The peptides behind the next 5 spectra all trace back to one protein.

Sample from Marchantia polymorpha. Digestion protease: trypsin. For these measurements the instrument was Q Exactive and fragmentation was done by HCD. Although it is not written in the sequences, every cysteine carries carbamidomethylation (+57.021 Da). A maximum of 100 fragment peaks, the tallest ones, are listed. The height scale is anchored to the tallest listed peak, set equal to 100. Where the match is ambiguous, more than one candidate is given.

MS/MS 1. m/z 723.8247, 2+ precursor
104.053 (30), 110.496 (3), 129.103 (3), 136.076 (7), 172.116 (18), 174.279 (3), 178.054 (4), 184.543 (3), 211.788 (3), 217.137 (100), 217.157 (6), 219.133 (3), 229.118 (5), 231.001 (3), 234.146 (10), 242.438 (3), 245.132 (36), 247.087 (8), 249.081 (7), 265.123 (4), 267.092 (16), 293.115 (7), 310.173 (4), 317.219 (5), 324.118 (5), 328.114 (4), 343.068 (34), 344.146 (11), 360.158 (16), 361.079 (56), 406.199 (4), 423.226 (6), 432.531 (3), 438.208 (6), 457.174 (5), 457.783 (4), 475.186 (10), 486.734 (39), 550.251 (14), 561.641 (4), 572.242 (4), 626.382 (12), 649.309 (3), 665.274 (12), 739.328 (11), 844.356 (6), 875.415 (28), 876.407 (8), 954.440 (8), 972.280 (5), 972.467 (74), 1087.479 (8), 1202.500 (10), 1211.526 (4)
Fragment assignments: 234.146 is y(2), 550.251 is y(6), 665.274 is y(7), 875.415 is y(9), 438.208 is y(9)^2+, 972.467 is y(10), 486.734 is y(10)^2+, 1087.479 is y(11), 1202.500 is y(12), 245.132 is b(2), 360.158 is b(3), 475.186 is b(4), 572.242 is b(5), 954.440 is b(9), 129.103 is y(1)-H2O, 649.309 is y(13)-H2O^2+, 457.174 is b(4)-H2O, 217.137 is a(2), 229.118 is int(LD), 328.114 is int(DDP), 344.146 is int(LDD), 423.226 is int(DPPL), 104.053 is imm M
Candidate: MLDDPPLDGGSDSK (firm)

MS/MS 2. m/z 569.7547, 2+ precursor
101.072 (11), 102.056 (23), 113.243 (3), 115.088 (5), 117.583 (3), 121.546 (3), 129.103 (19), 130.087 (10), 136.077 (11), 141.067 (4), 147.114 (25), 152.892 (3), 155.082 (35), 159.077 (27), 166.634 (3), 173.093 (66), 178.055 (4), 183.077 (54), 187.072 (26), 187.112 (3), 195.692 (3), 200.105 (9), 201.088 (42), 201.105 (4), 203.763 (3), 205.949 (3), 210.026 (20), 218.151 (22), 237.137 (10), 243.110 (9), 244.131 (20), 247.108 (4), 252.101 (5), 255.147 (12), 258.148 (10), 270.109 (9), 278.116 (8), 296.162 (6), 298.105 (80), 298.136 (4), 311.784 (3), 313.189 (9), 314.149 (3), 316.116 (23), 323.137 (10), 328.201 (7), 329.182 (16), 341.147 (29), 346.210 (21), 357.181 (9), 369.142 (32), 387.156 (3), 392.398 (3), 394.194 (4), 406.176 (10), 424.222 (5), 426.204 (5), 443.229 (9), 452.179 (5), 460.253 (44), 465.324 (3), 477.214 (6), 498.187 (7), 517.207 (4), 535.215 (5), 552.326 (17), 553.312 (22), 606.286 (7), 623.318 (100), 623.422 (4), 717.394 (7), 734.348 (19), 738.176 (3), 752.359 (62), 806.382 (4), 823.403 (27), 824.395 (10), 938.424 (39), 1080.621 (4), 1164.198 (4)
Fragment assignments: 147.114 is y(1), 218.151 is y(2), 346.210 is y(3), 460.253 is y(4), 623.318 is y(5), 752.359 is y(6), 823.403 is y(7), 938.424 is y(8), 201.088 is b(2), 316.116 is b(3), 387.156 is b(4), 129.103 is y(1)-H2O, 130.087 is y(1)-NH3, 328.201 is y(3)-H2O, 329.182 is y(3)-NH3, 443.229 is y(4)-NH3, 606.286 is y(5)-NH3, 734.348 is y(6)-H2O, 183.077 is b(2)-H2O, 298.105 is b(3)-H2O, 369.142 is b(4)-H2O, 498.187 is b(5)-H2O, 102.056 is a(1), 173.093 is a(2), 159.077 is int(AD-CO), 187.072 is int(AD), 200.105 is int(QA), 243.110 is int(NQ), 278.116 is int(YN), 314.149 is int(NQA), 406.176 is int(YNQ), 477.214 is int(YNQA), 535.215 is int(EYNQ), 101.072 is imm Q, 136.077 is imm Y
Candidate: EADAEYNQAK (firm)

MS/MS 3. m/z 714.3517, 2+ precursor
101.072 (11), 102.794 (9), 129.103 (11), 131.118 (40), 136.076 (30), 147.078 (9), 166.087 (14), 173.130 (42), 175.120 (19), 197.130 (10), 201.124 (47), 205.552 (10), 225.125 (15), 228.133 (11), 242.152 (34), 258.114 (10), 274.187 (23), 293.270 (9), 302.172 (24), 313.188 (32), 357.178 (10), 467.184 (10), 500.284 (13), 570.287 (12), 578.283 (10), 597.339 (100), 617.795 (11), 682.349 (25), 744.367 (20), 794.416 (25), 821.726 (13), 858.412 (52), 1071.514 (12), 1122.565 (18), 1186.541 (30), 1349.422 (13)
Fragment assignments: 175.120 is y(1), 274.187 is y(2), 500.284 is y(4), 597.339 is y(5), 744.367 is y(6), 858.412 is y(7), 1071.514 is y(9), 1186.541 is y(10), 242.152 is b(2), 357.178 is b(3), 570.287 is b(5), 794.416 is y(7)-CH4SO, 225.125 is b(2)-NH3, 682.349 is precursor-CH4SO^2+, 101.072 is imm Q
Candidate: LQDNVNM[+15.9949]PPEVR (firm)

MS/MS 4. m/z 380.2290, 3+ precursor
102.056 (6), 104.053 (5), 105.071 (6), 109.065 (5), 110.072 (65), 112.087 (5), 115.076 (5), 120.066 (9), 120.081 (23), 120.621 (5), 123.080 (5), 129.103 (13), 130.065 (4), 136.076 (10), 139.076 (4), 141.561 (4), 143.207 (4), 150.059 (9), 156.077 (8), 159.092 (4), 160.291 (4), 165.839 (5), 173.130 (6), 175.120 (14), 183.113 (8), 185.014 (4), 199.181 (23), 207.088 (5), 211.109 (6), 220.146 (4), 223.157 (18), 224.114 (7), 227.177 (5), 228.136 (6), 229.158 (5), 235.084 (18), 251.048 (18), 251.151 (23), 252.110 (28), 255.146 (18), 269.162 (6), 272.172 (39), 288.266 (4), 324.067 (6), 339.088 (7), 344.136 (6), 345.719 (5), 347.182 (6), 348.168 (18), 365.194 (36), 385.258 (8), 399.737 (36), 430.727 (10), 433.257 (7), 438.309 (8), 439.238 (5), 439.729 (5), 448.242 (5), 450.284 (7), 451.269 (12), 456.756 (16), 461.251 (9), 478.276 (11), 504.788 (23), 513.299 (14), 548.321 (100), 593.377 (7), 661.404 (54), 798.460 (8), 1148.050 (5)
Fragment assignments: 175.120 is y(1), 272.172 is y(2), 385.258 is y(3), 548.321 is y(4), 661.404 is y(5), 798.460 is y(6), 399.737 is y(6)^2+, 456.756 is y(7)^2+, 513.299 is y(8)^2+, 227.177 is b(2), 478.276 is b(4), 255.146 is y(2)-NH3, 448.242 is y(7)-NH3^2+, 504.788 is y(8)-NH3^2+, 461.251 is b(4)-NH3, 199.181 is a(2), 450.284 is a(4), 223.157 is int(HI-CO), 224.114 is int(NH-CO), 228.136 is int(LN), 251.151 is int(HI), 252.110 is int(NH), 365.194 is int(LNH), 110.072 is imm H, 112.087 is imm R-NH3, 136.076 is imm Y
Candidate: ILNHIYIPR (firm)

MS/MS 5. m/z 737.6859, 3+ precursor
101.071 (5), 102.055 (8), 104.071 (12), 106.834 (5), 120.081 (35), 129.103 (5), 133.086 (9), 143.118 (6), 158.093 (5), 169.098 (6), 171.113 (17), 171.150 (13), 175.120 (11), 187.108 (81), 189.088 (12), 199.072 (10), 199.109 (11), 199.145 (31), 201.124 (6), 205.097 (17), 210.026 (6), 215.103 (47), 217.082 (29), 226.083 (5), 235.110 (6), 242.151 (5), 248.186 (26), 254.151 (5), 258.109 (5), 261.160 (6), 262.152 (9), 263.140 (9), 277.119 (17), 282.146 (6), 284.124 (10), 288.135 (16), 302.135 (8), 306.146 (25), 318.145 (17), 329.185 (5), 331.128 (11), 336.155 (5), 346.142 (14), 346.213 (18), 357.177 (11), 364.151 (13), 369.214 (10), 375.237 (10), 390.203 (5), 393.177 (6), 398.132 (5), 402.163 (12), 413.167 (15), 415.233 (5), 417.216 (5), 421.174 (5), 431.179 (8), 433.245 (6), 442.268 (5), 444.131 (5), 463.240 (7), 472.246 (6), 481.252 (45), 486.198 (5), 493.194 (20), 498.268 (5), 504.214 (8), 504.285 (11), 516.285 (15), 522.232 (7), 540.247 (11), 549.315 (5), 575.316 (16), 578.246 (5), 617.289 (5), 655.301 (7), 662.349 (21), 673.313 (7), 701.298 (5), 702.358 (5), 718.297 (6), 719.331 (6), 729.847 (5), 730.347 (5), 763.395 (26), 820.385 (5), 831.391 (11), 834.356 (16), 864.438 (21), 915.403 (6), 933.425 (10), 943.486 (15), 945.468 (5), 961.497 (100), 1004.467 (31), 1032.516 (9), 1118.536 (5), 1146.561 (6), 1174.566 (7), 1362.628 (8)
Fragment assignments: 175.120 is y(1), 262.152 is y(2), 375.237 is y(3), 504.285 is y(4), 575.316 is y(5), 662.349 is y(6), 763.395 is y(7), 864.438 is y(8), 961.497 is y(9), 481.252 is y(9)^2+, 215.103 is b(2), 302.135 is b(3), 431.179 is b(4), 578.246 is b(5), 158.093 is y(1)-NH3, 943.486 is y(9)-H2O, 472.246 is y(9)-H2O^2+, 673.313 is y(13)-NH3^2+, 284.124 is b(3)-H2O, 413.167 is b(4)-H2O, 718.297 is b(7)-H2O, 831.391 is b(8)-H2O, 187.108 is a(2), 169.098 is int(AP), 171.113 is int(PT-CO), 189.088 is int(TS), 199.072 is int(SE-H2O), 199.109 is int(PT), 201.124 is int(IS), 205.097 is int(FG), 217.082 is int(SE), 277.119 is int(EF), 288.135 is int(FGT-H2O), 306.146 is int(FGT), 331.128 is int(SEN), 346.142 is int(SEF-H2O), 364.151 is int(SEF), 402.163 is int(SENA), 421.174 is int(SEFG), 102.055 is imm E, 120.081 is imm F
Candidate: DVSEFGTISENAPTTSAELSR (firm)

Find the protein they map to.
Uncharacterized protein (Mp_4g05140, A0AAF6B6J3).

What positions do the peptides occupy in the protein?
EADAEYNQAK (406-415), ILNHIYIPR (818-826), LQDNVNMPPEVR (1190-1201), DVSEFGTISENAPTTSAELSR (1309-1329), MLDDPPLDGGSDSK (1349-1362).

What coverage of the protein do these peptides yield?
The protein has 1420 residues and they cover 66 of them (5%).